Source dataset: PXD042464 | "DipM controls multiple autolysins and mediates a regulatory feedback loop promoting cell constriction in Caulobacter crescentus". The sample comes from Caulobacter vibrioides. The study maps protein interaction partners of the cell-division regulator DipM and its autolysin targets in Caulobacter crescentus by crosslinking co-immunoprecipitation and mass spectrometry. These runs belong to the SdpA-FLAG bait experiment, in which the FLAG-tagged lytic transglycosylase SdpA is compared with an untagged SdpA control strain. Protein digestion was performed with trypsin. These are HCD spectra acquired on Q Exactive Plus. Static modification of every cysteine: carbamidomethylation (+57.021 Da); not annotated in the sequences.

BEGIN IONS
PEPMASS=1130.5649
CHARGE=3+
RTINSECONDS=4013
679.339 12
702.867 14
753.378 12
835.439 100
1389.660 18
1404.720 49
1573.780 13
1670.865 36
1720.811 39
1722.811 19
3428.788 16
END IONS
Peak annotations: 835.439 y17++; 1404.720 y14+; 1720.811 b16+; 1389.660 b13+; 702.867 y14++
Possible peptides:
#1 YKLSDNNPTGLGEPAYPPAPAALCNAIFAATGK - low, 60%
#2 something unlisted - low, 40%
Precursor neutral mass: 3388.673 Da